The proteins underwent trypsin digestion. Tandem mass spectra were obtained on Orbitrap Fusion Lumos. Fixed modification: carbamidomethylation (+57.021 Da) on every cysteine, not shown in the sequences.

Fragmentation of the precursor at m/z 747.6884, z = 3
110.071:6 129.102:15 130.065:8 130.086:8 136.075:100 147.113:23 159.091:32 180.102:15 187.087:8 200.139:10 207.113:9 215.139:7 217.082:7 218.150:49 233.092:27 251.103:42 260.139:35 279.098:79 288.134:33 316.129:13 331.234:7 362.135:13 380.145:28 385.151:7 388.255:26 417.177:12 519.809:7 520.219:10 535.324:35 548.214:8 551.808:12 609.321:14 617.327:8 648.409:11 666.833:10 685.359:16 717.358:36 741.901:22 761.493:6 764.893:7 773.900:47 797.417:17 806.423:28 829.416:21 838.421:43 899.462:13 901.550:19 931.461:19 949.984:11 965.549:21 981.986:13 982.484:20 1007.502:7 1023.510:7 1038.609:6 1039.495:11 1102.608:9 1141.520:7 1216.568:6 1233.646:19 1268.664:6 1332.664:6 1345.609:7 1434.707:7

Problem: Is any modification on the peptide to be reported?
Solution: Yes, the peptide has oxidation on M12.

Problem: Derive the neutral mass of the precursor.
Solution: Subtract 1.00728 from the m/z and multiply the result by 3: 2240.043 Da.

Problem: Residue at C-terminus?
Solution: Lysine (K).

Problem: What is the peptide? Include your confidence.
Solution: YDTWELTDDHGM(+15.99)LIFGIAK, probability 0.99

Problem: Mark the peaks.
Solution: imm Y at 136.075, b2 at 279.098, y2 at 218.150, y14^2 at 773.900, y15^2 at 838.421, a2 at 251.103, y13^2 at 717.358, y5 at 535.324, internal TW-CO at 260.139, internal TW at 288.134, imm W at 159.091, b3 at 380.145, y15-CH4SO^2 at 806.423, y4 at 388.255, y1 at 147.113, y14-CH4SO^2 at 741.901, y9 at 965.549, y15-H2O^2 at 829.416, y17^2 13C at 982.484, y16^2 at 931.461, y9-CH4SO at 901.550, y13-CH4SO^2 at 685.359, y1-H2O at 129.102, y11^2 at 609.321, y17^2 at 981.986, y16-CH4SO^2 at 899.462, internal WE at 316.129, b3-H2O at 362.135, internal TWE at 417.177, y10^2 at 551.808, y18^2 at 1039.495, y6 at 648.409, y17-CH4SO^2 at 949.984, y2-H2O at 200.139, y12^2 at 666.833, y10 at 1102.608, y1-NH3 at 130.086, b4-H2O at 548.214, y18-CH4SO^2 at 1007.502, internal DT at 217.082, y14-H2O^2 at 764.893, y3 at 331.234, y10-CH4SO^2 at 519.809, internal LT at 215.139, y12 at 1332.664, y12-CH4SO at 1268.664, y7 at 761.493, y10-CH4SO at 1038.609, imm H at 110.071

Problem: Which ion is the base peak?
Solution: The peak at m/z 136.075 comes from imm Y, that is, the immonium ion of tyrosine.

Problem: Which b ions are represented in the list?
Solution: b2 and b3.

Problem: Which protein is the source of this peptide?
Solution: Aminopeptidase (CTM62_00280, A0A2D3L420), residues 328 to 346 (not unique: other genes encoding it, 5).